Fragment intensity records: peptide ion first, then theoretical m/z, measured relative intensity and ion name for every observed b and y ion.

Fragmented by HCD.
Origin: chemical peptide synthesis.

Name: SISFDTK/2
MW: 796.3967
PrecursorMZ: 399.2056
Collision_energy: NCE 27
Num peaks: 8
147.113 4 y1
201.123 17 b2
248.160 31 y2
288.155 1 b3
363.187 10 y3
510.256 6 y4
597.288 100 y5
710.372 2 y6

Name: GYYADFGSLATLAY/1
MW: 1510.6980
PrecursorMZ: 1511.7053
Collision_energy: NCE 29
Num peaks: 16
182.081 3 y1
221.092 8 b2
253.118 12 y2
366.202 6 y3
384.155 65 b3
455.193 49 b4
467.250 7 y4
570.219 72 b5
717.288 87 b6
774.309 58 b7
861.341 100 b8
974.425 93 b9
1045.463 78 b10
1146.510 48 b11
1259.594 25 b12
1330.631 25 b13

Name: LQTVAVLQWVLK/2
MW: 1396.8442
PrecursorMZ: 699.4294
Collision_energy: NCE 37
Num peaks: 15
147.113 14 y1
242.150 100 b2
260.197 24 y2
343.198 25 b3
359.265 15 y3
513.303 2 b5
545.345 32 y4
612.372 7 b6
673.403 20 y5
786.487 32 y6
885.556 19 y7
956.593 36 y8
1055.661 16 y9
1138.662 1 b10
1156.709 24 y10

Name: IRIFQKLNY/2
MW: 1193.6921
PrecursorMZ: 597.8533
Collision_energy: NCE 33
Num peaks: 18
182.081 21 y1
270.192 16 b2
296.124 43 y2
329.705 3 b5^2
383.277 8 b3
393.753 9 b6^2
409.208 6 y3
450.295 59 b7^2
507.316 40 b8^2
530.345 31 b4
537.303 10 y4
658.404 100 b5
665.362 3 y5
786.498 98 b6
812.430 4 y6
899.583 63 b7
925.514 3 y7
1013.625 4 b8

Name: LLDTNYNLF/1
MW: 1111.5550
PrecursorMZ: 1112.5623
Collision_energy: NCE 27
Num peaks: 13
166.086 2 y1
227.175 17 b2
279.170 18 y2
342.202 29 b3
393.213 7 y3
443.250 22 b4
556.277 13 y4
557.293 40 b5
670.320 4 y5
720.356 91 b6
771.367 13 y6
834.399 76 b7
947.483 100 b8

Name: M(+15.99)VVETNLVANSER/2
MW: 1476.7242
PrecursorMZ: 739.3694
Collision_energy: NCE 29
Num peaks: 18
175.119 9 y1
247.111 99 b2
304.162 4 y2
346.180 100 b3
391.194 13 y3
475.222 17 b4
505.237 20 y4
576.274 73 y5
616.318 2 y11^2
675.342 53 y6
690.313 4 b6
788.426 23 y7
803.397 12 b7
902.469 43 y8
1003.517 63 y9
1132.559 94 y10
1231.628 85 y11
1330.696 4 y12

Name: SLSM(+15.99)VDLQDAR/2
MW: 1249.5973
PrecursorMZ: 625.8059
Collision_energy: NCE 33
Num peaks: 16
175.119 18 y1
201.123 29 b2
246.156 64 y2
288.155 10 b3
361.183 14 y3
435.191 5 b4
482.232 5 y8^2
489.242 21 y4
525.748 4 y9^2
534.259 2 b5
602.326 52 y5
649.286 2 b6
717.353 100 y6
816.421 91 y7
963.456 10 y8
1050.488 30 y9

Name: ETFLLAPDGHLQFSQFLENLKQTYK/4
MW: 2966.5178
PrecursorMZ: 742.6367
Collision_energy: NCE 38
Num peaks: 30
147.113 100 y1
231.098 64 b2
270.145 7 y4^2
310.176 55 y2
378.166 80 b3
411.224 75 y3
447.756 16 y7^2
491.250 23 b4
512.277 14 y8^2
539.282 95 y4
541.269 16 b10^2
568.819 18 y9^2
604.334 7 b5
642.353 16 y10^2
667.377 93 y5
675.358 7 y16^3
706.383 9 y11^2
749.899 9 y12^2
765.059 18 y19^3
780.461 39 y6
810.422 9 b21^3
823.433 16 y13^2
894.504 77 y7
1012.534 14 y16^2
1023.547 95 y8
1136.631 68 y9
1194.615 11 b11
1283.699 23 y10
1411.758 7 y11
1498.790 14 y12

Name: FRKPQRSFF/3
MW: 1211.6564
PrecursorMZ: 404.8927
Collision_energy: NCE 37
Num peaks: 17
166.086 100 y1
216.640 3 b3^2
265.166 4 b4^2
304.177 44 b2
313.155 7 y2
391.203 7 y6^2
407.246 33 b6^2
432.272 53 b3
450.762 32 b7^2
455.251 2 y7^2
524.296 9 b8^2
529.325 3 b4
533.301 30 y8^2
556.288 26 y4
657.383 11 b5
684.346 28 y5
781.399 29 y6

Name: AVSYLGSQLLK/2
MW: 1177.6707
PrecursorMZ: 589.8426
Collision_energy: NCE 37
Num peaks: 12
147.113 38 y1
171.113 83 b2
258.145 37 b3
260.197 25 y2
373.281 26 y3
421.208 4 b4
501.340 11 y4
588.372 17 y5
645.393 100 y6
758.477 80 y7
921.540 20 y8
1008.572 58 y9

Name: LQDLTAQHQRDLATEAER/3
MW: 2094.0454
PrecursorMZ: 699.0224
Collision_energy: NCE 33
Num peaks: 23
175.119 23 y1
242.150 22 b2
303.148 3 y5^2
357.177 27 b3
375.199 13 y3
504.241 3 y4
530.773 4 y9^2
594.802 8 y10^2
596.315 1 b10^2
605.289 6 y5
653.829 2 b11^2
663.331 18 y11^2
676.326 9 y6
727.361 14 y12^2
762.879 30 y13^2
789.410 14 y7
813.403 50 y14^2
860.934 3 b15^2
869.945 44 y15^2
904.437 6 y8
907.463 1 b8
927.459 100 y16^2
991.488 13 y17^2

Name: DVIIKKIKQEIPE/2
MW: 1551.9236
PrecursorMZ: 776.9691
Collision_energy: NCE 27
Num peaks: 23
148.060 2 y1
215.103 6 b2
245.113 100 y2
328.187 14 b3
358.197 4 y3
441.271 4 b4
556.837 2 y9^2
598.374 8 b10^2
613.379 3 y10^2
654.916 77 b11^2
669.921 2 y11^2
697.461 3 b6
703.443 8 b12^2
743.393 3 y6
810.545 5 b7
856.477 2 y7
938.640 2 b8
984.572 5 y8
1066.698 1 b9
1112.667 4 y9
1195.741 4 b10
1225.751 1 y10
1308.825 30 b11

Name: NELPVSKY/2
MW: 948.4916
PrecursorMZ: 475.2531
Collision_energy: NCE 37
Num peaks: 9
182.081 12 y1
244.093 100 b2
297.168 26 y5^2
310.176 36 y2
357.177 32 b3
397.208 59 y3
496.277 15 y4
593.329 72 y5
706.413 10 y6